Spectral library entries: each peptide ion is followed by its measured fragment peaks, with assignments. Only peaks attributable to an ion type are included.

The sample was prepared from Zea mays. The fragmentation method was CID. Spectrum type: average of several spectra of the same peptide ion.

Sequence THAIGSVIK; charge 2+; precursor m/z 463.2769
-----
211.116;18 a2
310.147;19 b3
412.741;14 y8++
480.248;15 b5
503.312;21 y5
549.265;26 b6-H2O
567.277;26 b6
616.390;25 y6
638.342;20 a7
648.333;31 b7-H2O
666.350;46 b7
687.429;100 y7
824.477;10 y8
-----
Probability correct: 99%

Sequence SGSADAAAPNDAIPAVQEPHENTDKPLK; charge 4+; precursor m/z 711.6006
-----
327.125;8 int(PND)
357.245;6 y3
418.147;4 b5
485.335;8 y4
489.186;6 b6
542.213;8 b7-H2O
560.223;11 b7
568.289;41 y15+++
589.803;7 y10++
613.246;11 b8-H2O
631.259;26 b8
718.354;9 y12++
738.368;5 y20+++
738.700;8 y20+++ M+1
767.886;8 y13++
803.401;8 y14++
815.453;5 y7
843.422;5 y15-NH3++
851.930;100 y15++
908.470;6 y16++
957.380;12 b11
1028.415;28 b12
1141.493;7 b13
1178.599;8 y10
-----
Probability correct: 99%